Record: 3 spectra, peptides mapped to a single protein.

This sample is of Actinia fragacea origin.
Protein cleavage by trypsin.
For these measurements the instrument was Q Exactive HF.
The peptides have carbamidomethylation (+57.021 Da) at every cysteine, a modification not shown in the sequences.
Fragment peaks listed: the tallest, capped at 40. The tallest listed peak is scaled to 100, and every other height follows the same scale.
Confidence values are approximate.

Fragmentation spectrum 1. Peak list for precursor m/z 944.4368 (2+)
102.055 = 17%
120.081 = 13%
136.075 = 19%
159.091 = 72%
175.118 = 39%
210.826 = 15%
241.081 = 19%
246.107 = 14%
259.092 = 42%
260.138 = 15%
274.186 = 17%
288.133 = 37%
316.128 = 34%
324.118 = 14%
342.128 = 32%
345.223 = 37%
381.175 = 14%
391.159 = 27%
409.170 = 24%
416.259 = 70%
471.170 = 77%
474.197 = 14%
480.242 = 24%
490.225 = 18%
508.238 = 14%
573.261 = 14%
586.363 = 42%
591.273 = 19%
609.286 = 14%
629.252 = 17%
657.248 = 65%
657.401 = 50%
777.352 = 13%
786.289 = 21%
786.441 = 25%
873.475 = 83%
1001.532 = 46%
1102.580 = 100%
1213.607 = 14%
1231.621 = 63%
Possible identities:
  [Gln->pyro-Glu]-QTEEWETQSEAGIAAVR: secure
Peaks accounted for:
102.055 = 17% (immonium E)
120.081 = 13% (?)
136.075 = 19% (?)
159.091 = 72% (immonium W)
175.118 = 39% (y1)
210.826 = 15% (?)
241.081 = 19% (internal-EE-18)
246.107 = 14% (?)
259.092 = 42% (internal-EE)
260.138 = 15% (?)
274.186 = 17% (y2)
288.133 = 37% (internal-EW-28)
316.128 = 34% (internal-EW)
324.118 = 14% (b3-18)
342.128 = 32% (b3)
345.223 = 37% (y3)
381.175 = 14% (?)
391.159 = 27% (?)
409.170 = 24% (?)
416.259 = 70% (y4)
471.170 = 77% (b4)
474.197 = 14% (?)
480.242 = 24% (?)
490.225 = 18% (?)
508.238 = 14% (?)
573.261 = 14% (?)
586.363 = 42% (y6)
591.273 = 19% (?)
609.286 = 14% (?)
629.252 = 17% (a5)
657.248 = 65% (b5)
657.401 = 50% (y7)
777.352 = 13% (?)
786.289 = 21% (b6)
786.441 = 25% (y8)
873.475 = 83% (y9)
1001.532 = 46% (y10)
1102.580 = 100% (y11)
1213.607 = 14% (y12-18)
1231.621 = 63% (y12)

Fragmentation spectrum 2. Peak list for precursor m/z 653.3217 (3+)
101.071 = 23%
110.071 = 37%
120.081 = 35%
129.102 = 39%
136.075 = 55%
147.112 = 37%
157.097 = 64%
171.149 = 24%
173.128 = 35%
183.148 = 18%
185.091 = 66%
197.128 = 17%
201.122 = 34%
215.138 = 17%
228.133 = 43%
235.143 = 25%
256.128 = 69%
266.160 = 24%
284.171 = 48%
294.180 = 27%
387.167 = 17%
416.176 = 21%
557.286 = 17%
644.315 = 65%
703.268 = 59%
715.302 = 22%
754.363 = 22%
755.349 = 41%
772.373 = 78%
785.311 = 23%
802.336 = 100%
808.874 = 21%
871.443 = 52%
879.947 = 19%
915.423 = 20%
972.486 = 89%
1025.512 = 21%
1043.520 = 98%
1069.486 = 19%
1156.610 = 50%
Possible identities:
  SPAMSDNVLATVQSCIHK: probable
Peaks accounted for:
101.071 = 23% (immonium Q)
110.071 = 37% (immonium H)
120.081 = 35% (?)
129.102 = 39% (y1-18)
136.075 = 55% (?)
147.112 = 37% (y1)
157.097 = 64% (a2)
171.149 = 24% (?)
173.128 = 35% (internal-TV-28)
183.148 = 18% (?)
185.091 = 66% (b2)
197.128 = 17% (?)
201.122 = 34% (internal-TV)
215.138 = 17% (?)
228.133 = 43% (a3)
235.143 = 25% (?)
256.128 = 69% (b3)
266.160 = 24% (y2-18)
284.171 = 48% (y2)
294.180 = 27% (?)
387.167 = 17% (b4)
416.176 = 21% (internal-SDNV)
557.286 = 17% (y4)
644.315 = 65% (y5)
703.268 = 59% (b7)
715.302 = 22% (?)
754.363 = 22% (y6-18)
755.349 = 41% (y6-17)
772.373 = 78% (y6)
785.311 = 23% (b8-17)
802.336 = 100% (b8)
808.874 = 21% (?)
871.443 = 52% (y7)
879.947 = 19% (?)
915.423 = 20% (b9)
972.486 = 89% (y8)
1025.512 = 21% (y9-18)
1043.520 = 98% (y9)
1069.486 = 19% (b11-18)
1156.610 = 50% (y10)

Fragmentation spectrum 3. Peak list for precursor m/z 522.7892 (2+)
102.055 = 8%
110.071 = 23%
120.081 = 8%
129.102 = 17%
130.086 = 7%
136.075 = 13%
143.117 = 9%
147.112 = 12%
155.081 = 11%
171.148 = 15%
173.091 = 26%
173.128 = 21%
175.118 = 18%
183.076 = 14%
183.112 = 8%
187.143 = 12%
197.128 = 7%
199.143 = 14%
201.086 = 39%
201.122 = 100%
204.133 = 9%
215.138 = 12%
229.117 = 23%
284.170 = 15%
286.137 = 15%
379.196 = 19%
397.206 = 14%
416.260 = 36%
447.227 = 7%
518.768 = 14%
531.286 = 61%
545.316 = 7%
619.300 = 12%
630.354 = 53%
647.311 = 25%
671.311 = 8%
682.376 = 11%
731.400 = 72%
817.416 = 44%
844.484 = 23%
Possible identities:
  EALTVDLQR: secure
Peaks accounted for:
102.055 = 8% (a1)
110.071 = 23% (?)
120.081 = 8% (?)
129.102 = 17% (?)
130.086 = 7% (?)
136.075 = 13% (?)
143.117 = 9% (?)
147.112 = 12% (?)
155.081 = 11% (?)
171.148 = 15% (?)
173.091 = 26% (a2)
173.128 = 21% (internal-TV-28)
175.118 = 18% (y1)
183.076 = 14% (b2-18)
183.112 = 8% (internal-TV-18)
187.143 = 12% (internal-LT-28)
197.128 = 7% (internal-LT-18)
199.143 = 14% (?)
201.086 = 39% (b2)
201.122 = 100% (internal-TV)
204.133 = 9% (?)
215.138 = 12% (internal-LT)
229.117 = 23% (internal-DL)
284.170 = 15% (?)
286.137 = 15% (?)
379.196 = 19% (?)
397.206 = 14% (b4-18)
416.260 = 36% (y3)
447.227 = 7% (?)
518.768 = 14% (?)
531.286 = 61% (y4)
545.316 = 7% (?)
619.300 = 12% (?)
630.354 = 53% (y5)
647.311 = 25% (?)
671.311 = 8% (?)
682.376 = 11% (?)
731.400 = 72% (y6)
817.416 = 44% (?)
844.484 = 23% (y7)

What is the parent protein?
Rootletin-like isoform X1 (LOC116290534, A0A6P8HCS5, Actinia tenebrosa).